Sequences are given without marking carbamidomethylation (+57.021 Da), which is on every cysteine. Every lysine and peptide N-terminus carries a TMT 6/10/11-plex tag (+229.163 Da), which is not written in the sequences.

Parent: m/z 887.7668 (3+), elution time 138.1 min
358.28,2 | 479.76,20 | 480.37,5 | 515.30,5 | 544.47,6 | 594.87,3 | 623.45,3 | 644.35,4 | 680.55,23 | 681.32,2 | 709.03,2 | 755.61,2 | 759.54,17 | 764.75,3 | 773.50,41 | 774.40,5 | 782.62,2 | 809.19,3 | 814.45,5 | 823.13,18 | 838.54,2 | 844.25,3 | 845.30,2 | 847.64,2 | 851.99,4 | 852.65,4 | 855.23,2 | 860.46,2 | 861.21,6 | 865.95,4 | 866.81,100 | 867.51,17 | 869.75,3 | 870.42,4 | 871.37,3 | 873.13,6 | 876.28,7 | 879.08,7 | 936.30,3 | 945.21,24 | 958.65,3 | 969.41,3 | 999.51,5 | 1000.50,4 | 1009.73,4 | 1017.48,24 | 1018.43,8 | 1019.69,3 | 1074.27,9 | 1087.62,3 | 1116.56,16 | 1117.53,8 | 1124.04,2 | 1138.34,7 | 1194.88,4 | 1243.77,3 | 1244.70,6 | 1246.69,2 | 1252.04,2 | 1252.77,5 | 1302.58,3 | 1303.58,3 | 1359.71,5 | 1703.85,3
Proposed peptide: VRTEQDETGNWVEDEEQIVR, probability 99%
Modifications: only the fixed ones; Calculated mass: 2660.2881 Da; Explained intensity: 49%; Cleavages seen: 11 of 19; Specificity: one end was not made by the enzyme
Marked peaks:
- 358.28: b_4 2+
- 479.76: b_6 2+
- 515.30: y_4
- 544.47: b_7 2+
- 594.87: b_8 2+
- 623.45: b_9 2+
- 644.35: y_5
- 680.55: b_10 2+
- 709.03: y_11 2+
- 773.50: y_6 or b_11 2+
- 823.13: b_12 2+
- 852.65: y_14 2+
- 870.42: y_7-H2O
- 945.21: b_14 2+
- 958.65: b_6
- 999.51: y_8-H2O
- 1017.48: y_8
- 1018.43: y_8 M+1
- 1074.27: b_16 2+
- 1087.62: b_7
- 1116.56: y_9
- 1117.53: y_9 M+1
- 1302.58: y_10
- 1303.58: y_10 M+1
- 1359.71: b_10
- 1703.85: y_14

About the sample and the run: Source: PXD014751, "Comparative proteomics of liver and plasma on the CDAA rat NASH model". Sample species: Rattus norvegicus. Recorded for this sample: strain: Han Wistar (RjHan:WI); time: 12 weeks on diet; diet: CDAA and CSAA animals mixed in one TMT plex. Enzyme: trypsin. Peptides were fragmented with CID and the spectra were recorded on Orbitrap Fusion Lumos. Fragment tolerance: 0.5 m/z.